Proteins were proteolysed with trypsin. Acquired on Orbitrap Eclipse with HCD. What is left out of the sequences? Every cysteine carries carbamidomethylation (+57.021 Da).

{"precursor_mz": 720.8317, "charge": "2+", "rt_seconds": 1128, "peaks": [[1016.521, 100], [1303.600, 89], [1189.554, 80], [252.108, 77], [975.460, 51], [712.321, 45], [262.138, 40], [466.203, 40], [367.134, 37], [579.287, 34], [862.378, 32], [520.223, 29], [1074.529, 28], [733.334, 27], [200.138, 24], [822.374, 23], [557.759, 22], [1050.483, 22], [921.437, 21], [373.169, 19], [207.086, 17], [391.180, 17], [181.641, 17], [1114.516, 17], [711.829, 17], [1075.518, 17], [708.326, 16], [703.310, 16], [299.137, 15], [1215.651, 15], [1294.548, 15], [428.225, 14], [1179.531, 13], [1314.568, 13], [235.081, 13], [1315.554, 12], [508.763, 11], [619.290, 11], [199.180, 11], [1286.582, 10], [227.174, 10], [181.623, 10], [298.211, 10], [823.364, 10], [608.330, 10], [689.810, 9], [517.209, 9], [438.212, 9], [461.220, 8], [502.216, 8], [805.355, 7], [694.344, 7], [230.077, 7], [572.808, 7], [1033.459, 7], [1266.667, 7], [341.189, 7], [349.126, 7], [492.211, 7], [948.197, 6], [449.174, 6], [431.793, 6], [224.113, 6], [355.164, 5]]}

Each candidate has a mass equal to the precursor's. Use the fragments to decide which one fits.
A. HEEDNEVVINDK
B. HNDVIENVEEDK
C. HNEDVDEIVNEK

The answer is B, HNDVIENVEEDK. In terms of matched b and y ions, the counts are 4 for A, 21 for B and 4 for C.

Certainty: secure
Identified fragments:
a2 224.113
int. ND 230.077
b2-NH3 235.081
b2 252.108
y2 262.138
b3-H2O 349.126
b3 367.134
y3-H2O 373.169
y3 391.180
b4-NH3 449.174
b8++ 461.220
b4 466.203
y4-H2O 502.216
y4 520.223
b5 579.287
y5 619.290
b6 708.326
prec-H2O++ 711.829
prec-NH3++ 712.321
y6 733.334
b7 822.374
y7 862.378
b8 921.437
y8 975.460
b9-NH3 1033.459
b9 1050.483
y9 1074.529
b10 1179.531
y10 1189.554
y11-NH3 1286.582
b11 1294.548
y11 1303.600